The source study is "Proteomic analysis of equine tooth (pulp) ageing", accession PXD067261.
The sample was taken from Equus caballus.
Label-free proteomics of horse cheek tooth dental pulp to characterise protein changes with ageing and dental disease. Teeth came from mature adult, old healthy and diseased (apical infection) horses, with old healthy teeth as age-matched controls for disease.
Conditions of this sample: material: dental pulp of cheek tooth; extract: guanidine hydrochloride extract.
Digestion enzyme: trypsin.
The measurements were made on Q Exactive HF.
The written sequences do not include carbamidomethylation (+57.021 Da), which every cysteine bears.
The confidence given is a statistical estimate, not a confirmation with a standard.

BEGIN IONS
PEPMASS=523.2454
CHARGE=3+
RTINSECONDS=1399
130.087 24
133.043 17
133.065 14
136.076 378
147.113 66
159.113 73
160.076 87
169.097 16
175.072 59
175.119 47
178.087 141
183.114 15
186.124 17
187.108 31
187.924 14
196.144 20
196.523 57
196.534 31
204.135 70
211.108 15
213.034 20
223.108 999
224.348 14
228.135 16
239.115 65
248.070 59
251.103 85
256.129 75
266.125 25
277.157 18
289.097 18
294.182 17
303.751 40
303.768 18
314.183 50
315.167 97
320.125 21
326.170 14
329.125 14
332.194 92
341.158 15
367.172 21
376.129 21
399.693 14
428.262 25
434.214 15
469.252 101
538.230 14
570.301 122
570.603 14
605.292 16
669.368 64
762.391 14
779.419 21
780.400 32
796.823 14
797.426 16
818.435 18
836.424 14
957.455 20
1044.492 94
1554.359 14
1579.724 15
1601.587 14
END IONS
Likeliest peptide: SYSSVSCQVTHQGK
Confidence in the match: confident, 99%
Next best: none
Modified residues: only the fixed ones
Molecular formula: C64H102N20O24S
Precursor mass error: +3.0 ppm
Backbone bonds with an ion: 10 of 13
Residues whose order the peaks leave open: S1-Y2, S3-V5
Fragment annotation:
223.11,a2
136.08,imm(Y)
570.30,y5
469.25,y4
315.17,y3-17
1044.49,y9
332.19,y3
251.10,b2
204.14,y2
147.11,y1
239.12,internal-TH
669.37,y6
175.07,internal-SS
248.07,internal-SC
314.18,y3-18
780.40,y7-17
187.11,y2-17
266.13,internal-HQ
130.09,y1-17
320.13,b3-18
779.42,y7-18
376.13,internal-SCQ
367.17,internal-THQ
957.46,y8
289.10,internal-CQ
133.04,imm(C(cam))
186.12,y2-18
797.43,y7
228.14,internal-QV